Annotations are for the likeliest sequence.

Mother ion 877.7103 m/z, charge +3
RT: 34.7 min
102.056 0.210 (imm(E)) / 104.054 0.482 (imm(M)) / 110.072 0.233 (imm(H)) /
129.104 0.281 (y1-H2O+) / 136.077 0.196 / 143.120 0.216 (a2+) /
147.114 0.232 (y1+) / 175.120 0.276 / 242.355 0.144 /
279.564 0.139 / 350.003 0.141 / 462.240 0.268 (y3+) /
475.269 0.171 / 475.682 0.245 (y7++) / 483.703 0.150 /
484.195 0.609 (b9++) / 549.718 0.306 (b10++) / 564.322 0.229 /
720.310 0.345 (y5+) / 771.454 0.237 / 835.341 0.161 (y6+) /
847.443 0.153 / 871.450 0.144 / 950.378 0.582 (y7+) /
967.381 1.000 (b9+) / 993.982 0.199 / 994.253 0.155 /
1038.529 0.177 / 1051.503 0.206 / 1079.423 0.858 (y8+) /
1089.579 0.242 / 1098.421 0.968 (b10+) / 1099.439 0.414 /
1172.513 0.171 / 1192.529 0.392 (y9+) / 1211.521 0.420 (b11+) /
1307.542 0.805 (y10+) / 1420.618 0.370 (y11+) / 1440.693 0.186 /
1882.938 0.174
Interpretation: LGHDDEGNEMLLDIEDDEEWEK - 90%
Calculated monoisotopic mass: 2630.0966 Da; Matched intensity: 70%; Protein: UPF0473 protein DEACI_1497 (DEACI_1497, A0A8S0Y337); Protein positions: 132-153; Taxon: Acididesulfobacillus acetoxydans

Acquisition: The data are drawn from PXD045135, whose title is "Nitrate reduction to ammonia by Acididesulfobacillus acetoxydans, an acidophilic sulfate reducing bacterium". Organism of origin: Acididesulfobacillus acetoxydans. Conditions of this sample: strain: DSM 29876; material: cells; medium: anoxic basal medium with glycerol and yeast extract; time: mid-exponential phase; treatment: nitrate as electron acceptor (20 mM nitrate). Proteolysis: trypsin. Mass spectrometer Orbitrap Exploris 480, fragmentation HCD.